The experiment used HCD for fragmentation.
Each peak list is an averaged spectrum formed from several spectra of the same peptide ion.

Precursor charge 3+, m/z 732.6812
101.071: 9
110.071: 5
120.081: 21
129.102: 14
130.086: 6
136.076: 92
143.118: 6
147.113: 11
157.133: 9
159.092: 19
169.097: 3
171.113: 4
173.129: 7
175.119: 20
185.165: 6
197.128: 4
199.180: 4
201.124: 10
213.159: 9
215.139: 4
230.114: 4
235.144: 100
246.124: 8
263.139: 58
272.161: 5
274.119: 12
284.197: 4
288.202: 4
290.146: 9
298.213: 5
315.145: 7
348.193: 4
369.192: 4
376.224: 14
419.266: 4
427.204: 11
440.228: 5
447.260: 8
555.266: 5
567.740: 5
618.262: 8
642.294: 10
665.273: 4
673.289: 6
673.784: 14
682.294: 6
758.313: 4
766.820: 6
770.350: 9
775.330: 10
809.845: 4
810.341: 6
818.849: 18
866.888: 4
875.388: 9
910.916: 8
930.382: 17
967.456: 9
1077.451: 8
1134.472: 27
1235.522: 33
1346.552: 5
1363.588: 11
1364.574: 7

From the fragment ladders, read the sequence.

A precursor at m/z 732.6812 with charge 3+ means a neutral mass of 2195.022 Da.

y series, read from the C-terminus, beginning at water plus a proton (19.018):
y1 175.119: +156.101 = R
y2 290.146: +115.027 = D
y3 427.204: +137.058 = H
y4 555.266: +128.062 = Q
y5 642.294: +87.028 = S
y6 770.350: +128.056 = Q
y ion 930.382: +160.032 = maybe C + G; order not shown
y ion 1077.451: +147.069 = F
y ion 1134.472: +57.021 = G
y ion 1235.522: +101.050 = T
y ion 1363.588: +128.066 = Q
What is left from the last y ion to MH+: 832.44 = a stretch that the mass alone does not identify

For the b series, read from the N-terminus and start from a proton (1.007):
b2 263.139: +262.132 = maybe V + Y; order not shown
b3 376.224: +113.085 = L/I
b4 447.260: +71.036 = A

Between the cleavages of b 447.260 and y 1363.588, by the precursor mass: 386.19 = a stretch that the mass alone does not identify

These steps get as far as [262.132 Da]LA[386.19 Da]QTGF[160.032 Da]QSQHDR, leaving the gaps open. L is written for L/I.

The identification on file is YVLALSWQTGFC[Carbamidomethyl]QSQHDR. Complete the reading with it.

262.132 = YV (calculated 262.132)
386.19 = LSW (calculated 386.195)
160.032 = C[Carbamidomethyl] (calculated 160.031)
The peptide's calculated mass is 2195.022 Da.

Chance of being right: 99%
Identified fragments: 101.071 [imm Q], 110.071 [imm H], 120.081 [imm F], 136.076 [imm Y], 159.092 [imm W], 173.129 [internal LS-CO], 175.119 [y1], 185.165 [internal VL-CO], 201.124 [internal LS], 213.159 [internal VL], 230.114 [internal QT], 235.144 [a2], 246.124 [internal SW-CO], 263.139 [b2], 272.161 [internal ALS], 274.119 [internal SW], 284.197 [internal VLA], 290.146 [y2], 298.213 [internal LAL], 315.145 [internal WQ], 376.224 [b3], 419.266 [a4], 427.204 [y3], 447.260 [b4], 555.266 [y4], 567.740 [y9 2+], 618.262 [y10 2+], 642.294 [y5], 673.289 [y11-H2O 2+], 673.784 [y11-NH3 2+], 682.294 [y11 2+], 766.820 [y12-NH3 2+], 770.350 [y6], 775.330 [y12 2+], 809.845 [y13-H2O 2+], 810.341 [y13-NH3 2+], 818.849 [y13 2+], 866.888 [y14-NH3 2+], 875.388 [y14 2+], 910.916 [y15 2+], 930.382 [y7], 967.456 [y16 2+], 1077.451 [y8], 1134.472 [y9], 1235.522 [y10], 1346.552 [y11-NH3], 1363.588 [y11], 1364.574 [y11 isotope]